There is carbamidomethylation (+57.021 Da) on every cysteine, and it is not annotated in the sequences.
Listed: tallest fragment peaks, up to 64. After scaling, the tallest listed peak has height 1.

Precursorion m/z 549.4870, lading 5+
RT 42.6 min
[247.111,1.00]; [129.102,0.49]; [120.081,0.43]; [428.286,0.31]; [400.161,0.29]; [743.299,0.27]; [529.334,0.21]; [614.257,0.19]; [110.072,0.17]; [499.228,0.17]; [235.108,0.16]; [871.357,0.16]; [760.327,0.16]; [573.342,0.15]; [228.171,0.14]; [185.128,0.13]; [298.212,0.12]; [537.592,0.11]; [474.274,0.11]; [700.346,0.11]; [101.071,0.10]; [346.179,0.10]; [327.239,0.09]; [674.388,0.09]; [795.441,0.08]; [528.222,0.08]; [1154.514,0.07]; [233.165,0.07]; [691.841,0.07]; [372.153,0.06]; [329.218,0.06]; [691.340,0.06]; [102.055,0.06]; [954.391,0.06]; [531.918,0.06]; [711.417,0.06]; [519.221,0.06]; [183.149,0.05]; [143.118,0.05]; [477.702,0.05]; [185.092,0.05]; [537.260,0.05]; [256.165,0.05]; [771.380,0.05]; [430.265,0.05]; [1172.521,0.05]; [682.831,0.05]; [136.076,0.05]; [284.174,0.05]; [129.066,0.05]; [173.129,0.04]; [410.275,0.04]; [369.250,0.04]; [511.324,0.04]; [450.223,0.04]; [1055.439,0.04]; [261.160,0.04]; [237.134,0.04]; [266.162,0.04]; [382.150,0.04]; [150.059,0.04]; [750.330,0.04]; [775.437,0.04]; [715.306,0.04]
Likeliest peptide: IFTSDADFSGITNDHKLAVSQVIHK
Posterior probability: 0.60
Annotation: 101.071: Imm-Q, 110.072: Imm-H, 120.081: Imm-F, 129.102: y1-H2O, 233.165: a2, 261.160: b2, 266.162: y2-H2O, 284.174: y2, 711.417: y6, 750.330: b7, 795.441: y14^2+

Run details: Digestion protease: trypsin. Instrument for these spectra: Q Exactive HF-X.